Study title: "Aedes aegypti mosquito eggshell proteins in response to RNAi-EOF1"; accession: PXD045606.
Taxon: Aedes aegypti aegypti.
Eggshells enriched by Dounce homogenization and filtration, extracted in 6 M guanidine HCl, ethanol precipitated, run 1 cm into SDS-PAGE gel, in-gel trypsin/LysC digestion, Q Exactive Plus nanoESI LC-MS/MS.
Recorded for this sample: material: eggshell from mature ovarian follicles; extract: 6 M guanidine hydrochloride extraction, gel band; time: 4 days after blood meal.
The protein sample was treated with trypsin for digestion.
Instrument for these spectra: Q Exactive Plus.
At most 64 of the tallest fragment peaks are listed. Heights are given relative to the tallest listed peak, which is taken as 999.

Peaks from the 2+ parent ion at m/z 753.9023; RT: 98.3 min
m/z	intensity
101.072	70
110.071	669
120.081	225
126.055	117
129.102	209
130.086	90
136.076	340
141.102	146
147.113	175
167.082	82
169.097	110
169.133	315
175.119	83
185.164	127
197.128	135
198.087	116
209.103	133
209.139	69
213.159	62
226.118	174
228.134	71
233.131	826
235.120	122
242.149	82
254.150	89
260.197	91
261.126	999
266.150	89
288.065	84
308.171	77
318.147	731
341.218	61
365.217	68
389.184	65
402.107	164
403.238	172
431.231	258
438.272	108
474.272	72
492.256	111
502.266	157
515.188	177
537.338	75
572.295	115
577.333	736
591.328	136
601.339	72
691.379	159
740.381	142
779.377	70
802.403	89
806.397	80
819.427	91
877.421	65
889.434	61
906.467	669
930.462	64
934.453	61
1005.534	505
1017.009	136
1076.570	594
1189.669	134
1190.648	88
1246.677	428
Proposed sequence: M[Oxidation]LGLAVSQNPGYLK (prob. 99%)
Modified residues: oxidation on M1; Molecular formula: C67H111N17O20S; Monoisotopic mass: 1505.7912 Da; Error: -0.8 ppm; Bond coverage: 10 of 13
Peak labels:
| m/z | ion |
|---|---|
| 101.072 | imm(Q) |
| 129.102 | y1-H2O |
| 130.086 | y1-NH3 |
| 136.076 | imm(Y) |
| 147.113 | y1 |
| 197.128 | b2-CH4SO |
| 233.131 | a2 |
| 242.149 | internal GLA |
| 254.150 | b3-CH4SO |
| 260.197 | y2 |
| 261.126 | b2 |
| 318.147 | b3 |
| 341.218 | internal GLAV |
| 403.238 | a4 |
| 431.231 | b4 |
| 438.272 | b5-CH4SO |
| 474.272 | a5 |
| 502.266 | b5 |
| 537.338 | b6-CH4SO |
| 577.333 | y5 |
| 601.339 | b6 |
| 691.379 | y6 |
| 802.403 | y7-NH3 |
| 819.427 | y7 |
| 889.434 | y8-NH3 |
| 906.467 | y8 |
| 930.462 | b9 |
| 1005.534 | y9 |
| 1076.570 | y10 |
| 1246.677 | y12 |